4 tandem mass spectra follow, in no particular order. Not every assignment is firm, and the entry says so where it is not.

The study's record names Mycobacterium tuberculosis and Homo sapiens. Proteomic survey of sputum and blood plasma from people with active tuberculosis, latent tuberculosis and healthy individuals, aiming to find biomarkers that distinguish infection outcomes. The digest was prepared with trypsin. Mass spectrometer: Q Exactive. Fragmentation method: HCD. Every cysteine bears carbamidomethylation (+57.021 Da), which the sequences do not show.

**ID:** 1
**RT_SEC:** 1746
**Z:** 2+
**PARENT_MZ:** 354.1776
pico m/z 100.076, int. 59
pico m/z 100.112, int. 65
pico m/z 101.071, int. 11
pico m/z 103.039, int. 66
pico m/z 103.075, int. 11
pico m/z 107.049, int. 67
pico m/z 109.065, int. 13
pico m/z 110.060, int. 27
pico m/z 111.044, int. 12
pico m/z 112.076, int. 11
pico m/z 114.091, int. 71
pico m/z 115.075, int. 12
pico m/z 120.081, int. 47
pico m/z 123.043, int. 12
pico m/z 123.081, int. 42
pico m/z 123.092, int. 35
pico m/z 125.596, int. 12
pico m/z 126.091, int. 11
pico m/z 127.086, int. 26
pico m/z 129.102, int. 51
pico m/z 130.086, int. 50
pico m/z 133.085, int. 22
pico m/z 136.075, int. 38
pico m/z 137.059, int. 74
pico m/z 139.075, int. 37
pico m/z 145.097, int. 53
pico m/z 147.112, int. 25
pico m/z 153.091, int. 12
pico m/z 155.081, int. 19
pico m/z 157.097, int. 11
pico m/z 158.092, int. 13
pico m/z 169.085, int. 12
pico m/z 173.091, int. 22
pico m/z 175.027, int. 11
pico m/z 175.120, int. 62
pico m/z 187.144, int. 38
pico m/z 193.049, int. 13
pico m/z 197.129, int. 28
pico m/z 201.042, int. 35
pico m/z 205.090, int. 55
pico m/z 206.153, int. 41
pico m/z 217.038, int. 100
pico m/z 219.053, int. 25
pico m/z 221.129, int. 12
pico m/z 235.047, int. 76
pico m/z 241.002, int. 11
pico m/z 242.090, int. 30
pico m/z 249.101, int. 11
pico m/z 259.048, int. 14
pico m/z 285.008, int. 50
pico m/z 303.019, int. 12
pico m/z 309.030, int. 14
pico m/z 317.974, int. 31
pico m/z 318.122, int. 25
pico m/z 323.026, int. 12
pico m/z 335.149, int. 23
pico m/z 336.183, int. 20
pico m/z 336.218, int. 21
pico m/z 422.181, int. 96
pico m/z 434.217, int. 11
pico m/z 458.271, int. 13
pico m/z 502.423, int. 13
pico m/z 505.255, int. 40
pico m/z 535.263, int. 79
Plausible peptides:
#1 ATMGATR (weak, 60%)
Peaks accounted for:
m/z 145.097: a2
m/z 155.081: b2-H2O
m/z 158.092: y1-NH3
m/z 173.091: b2
m/z 175.120: y1
m/z 535.263: y5

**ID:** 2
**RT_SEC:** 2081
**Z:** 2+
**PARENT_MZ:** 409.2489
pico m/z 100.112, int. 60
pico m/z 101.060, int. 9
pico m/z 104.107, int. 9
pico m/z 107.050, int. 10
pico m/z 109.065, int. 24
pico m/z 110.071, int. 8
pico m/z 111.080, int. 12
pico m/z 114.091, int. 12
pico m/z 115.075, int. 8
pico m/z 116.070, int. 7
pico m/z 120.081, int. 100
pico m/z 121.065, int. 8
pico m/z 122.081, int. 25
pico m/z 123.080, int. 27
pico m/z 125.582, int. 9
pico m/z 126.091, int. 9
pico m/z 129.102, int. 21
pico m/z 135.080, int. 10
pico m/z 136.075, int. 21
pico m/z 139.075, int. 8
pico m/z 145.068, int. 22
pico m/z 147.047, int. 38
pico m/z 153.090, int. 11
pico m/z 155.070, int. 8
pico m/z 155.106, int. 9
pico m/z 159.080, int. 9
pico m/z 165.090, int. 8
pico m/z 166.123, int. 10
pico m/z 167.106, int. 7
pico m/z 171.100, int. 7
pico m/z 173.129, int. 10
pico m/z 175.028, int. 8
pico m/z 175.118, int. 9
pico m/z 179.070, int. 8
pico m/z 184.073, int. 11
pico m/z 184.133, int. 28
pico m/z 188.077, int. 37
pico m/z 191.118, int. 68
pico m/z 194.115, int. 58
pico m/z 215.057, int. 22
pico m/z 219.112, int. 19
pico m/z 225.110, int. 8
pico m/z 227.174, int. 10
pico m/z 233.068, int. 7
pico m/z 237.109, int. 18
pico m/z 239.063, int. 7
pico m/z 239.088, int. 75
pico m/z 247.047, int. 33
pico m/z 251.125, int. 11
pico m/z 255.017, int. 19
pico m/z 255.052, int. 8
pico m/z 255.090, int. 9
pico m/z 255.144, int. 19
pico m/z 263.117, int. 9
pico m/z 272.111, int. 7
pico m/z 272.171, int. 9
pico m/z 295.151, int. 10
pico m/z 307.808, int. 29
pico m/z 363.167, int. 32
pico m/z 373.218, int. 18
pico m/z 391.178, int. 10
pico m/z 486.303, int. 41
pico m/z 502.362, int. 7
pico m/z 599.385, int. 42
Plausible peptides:
#1 AFLLTPR (very strong, 99%)
Peaks accounted for:
m/z 120.081: imm. F
m/z 175.118: y1
m/z 191.118: a2
m/z 219.112: b2
m/z 255.144: y2-NH3
m/z 272.171: y2
m/z 373.218: y3
m/z 486.303: y4
m/z 599.385: y5

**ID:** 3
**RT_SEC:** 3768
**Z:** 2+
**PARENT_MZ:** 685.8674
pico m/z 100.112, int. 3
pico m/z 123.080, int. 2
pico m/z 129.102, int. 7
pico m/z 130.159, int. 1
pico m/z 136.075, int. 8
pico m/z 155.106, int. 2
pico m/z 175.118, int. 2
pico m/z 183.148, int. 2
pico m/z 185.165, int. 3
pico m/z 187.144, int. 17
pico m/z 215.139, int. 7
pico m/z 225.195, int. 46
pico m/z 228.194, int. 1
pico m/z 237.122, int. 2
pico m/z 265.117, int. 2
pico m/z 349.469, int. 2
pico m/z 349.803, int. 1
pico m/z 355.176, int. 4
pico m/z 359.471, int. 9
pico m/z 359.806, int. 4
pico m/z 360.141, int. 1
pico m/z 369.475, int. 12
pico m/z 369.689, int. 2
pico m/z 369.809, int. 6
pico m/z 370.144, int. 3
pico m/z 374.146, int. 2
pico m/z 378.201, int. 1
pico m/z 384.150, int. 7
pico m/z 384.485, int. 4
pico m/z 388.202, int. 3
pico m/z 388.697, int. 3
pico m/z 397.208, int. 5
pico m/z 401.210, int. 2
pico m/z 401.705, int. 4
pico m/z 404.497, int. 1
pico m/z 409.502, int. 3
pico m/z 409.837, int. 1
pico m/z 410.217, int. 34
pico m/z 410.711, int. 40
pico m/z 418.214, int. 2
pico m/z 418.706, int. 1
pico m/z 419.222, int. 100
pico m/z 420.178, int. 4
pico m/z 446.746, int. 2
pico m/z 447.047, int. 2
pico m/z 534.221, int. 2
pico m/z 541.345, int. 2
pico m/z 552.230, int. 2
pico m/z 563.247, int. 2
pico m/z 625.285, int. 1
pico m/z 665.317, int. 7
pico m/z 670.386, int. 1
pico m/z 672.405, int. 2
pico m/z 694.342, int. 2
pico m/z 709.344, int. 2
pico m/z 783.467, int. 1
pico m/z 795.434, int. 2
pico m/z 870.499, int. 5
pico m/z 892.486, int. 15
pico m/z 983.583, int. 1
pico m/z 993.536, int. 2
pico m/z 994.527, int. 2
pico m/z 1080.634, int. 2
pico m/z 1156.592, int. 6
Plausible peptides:
#1 TIYTPGSTVLYR (strong, 90%)
Peaks accounted for:
m/z 136.075: imm. Y
m/z 175.118: y1
m/z 187.144: a2
m/z 215.139: b2
m/z 378.201: b3
m/z 446.746: y8++
m/z 795.434: y7
m/z 892.486: y8
m/z 993.536: y9
m/z 1156.592: y10

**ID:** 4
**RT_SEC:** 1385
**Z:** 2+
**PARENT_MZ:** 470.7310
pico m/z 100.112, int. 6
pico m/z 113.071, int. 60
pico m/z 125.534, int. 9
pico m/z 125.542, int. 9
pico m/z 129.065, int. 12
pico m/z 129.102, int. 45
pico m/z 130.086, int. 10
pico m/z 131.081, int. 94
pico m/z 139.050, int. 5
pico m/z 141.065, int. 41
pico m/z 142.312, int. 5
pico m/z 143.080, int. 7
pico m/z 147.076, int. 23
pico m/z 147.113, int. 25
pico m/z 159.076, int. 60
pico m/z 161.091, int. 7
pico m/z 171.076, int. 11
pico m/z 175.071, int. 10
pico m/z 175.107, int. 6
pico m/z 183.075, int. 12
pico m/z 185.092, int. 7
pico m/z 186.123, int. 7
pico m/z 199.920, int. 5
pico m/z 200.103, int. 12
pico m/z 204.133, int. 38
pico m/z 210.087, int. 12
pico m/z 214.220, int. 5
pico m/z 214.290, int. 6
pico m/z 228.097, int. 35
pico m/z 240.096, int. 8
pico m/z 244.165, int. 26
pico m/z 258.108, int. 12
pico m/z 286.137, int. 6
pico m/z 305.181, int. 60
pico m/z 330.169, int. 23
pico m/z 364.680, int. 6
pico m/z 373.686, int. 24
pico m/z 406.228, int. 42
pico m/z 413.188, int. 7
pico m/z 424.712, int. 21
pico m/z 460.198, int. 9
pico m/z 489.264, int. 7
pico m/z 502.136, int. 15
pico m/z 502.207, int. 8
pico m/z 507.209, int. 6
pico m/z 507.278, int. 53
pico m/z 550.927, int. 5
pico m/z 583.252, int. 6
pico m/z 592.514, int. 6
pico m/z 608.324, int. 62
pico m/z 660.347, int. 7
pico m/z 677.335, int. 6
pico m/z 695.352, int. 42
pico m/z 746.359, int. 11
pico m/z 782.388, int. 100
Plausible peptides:
#1 GTSSTTTTGK (very strong, 99%)
Peaks accounted for:
m/z 129.102: y1-H2O
m/z 130.086: y1-NH3
m/z 131.081: a2
m/z 141.065: b2-H2O
m/z 147.076: int(SS-CO)
m/z 147.113: y1
m/z 159.076: b2
m/z 175.071: int(SS)
m/z 186.123: y2-H2O
m/z 204.133: y2
m/z 228.097: b3-H2O
m/z 305.181: y3
m/z 406.228: y4
m/z 489.264: y5-H2O
m/z 507.278: y5
m/z 608.324: y6
m/z 695.352: y7
m/z 782.388: y8